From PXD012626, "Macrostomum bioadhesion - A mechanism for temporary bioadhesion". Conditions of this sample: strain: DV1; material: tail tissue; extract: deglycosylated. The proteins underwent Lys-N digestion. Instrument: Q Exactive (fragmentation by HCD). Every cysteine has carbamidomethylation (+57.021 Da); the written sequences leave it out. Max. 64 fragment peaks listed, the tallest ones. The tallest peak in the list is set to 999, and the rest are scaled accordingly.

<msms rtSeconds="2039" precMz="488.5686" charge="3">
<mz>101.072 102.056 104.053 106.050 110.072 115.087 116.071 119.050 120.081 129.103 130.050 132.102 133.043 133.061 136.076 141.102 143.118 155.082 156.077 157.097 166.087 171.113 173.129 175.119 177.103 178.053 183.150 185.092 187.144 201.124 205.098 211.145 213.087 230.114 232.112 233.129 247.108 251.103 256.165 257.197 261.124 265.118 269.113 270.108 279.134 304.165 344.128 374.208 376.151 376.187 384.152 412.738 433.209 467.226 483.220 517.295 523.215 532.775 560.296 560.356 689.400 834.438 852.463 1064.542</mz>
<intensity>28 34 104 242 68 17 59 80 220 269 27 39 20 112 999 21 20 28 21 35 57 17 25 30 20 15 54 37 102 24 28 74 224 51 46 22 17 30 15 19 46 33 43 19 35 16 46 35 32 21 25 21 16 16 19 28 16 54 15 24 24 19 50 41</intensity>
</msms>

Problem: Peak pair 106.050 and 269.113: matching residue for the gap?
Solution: Between the peaks lies a gap of 163.063, matching tyrosine (Y), for which the residue mass is 163.063.

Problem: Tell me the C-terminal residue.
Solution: Serine (S).

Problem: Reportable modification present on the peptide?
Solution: No, none.

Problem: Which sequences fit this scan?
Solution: KKFGVEYPDMYS [high]

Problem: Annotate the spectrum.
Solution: Imm-E = 102.056; Imm-M = 104.053; y1 = 106.050; Imm-F = 120.081; b2(2+) = 129.103; Imm-Y = 136.076; internal GV = 157.097; internal FG-CO = 177.103; internal PD-CO = 185.092; internal FG = 205.098; internal PD = 213.087; internal YP-CO = 233.129; y2-H2O = 251.103; b2 = 257.197; internal YP = 261.124; y2 = 269.113; internal FGV = 304.165; internal PDM = 344.128; internal YPD = 376.151; internal FGVE = 433.209; b9(2+) = 532.775; b5 = 560.356; b6 = 689.400; b7 = 852.463; b9 = 1064.542

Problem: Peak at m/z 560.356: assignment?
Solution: m/z: 560.356 | Ion: b5 | Description: the first 5 residues (KKFGV), charge 1+

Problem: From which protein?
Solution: Uncharacterized protein (BOX15_Mlig020109g1, A0A267F8R1), residues 48 to 59.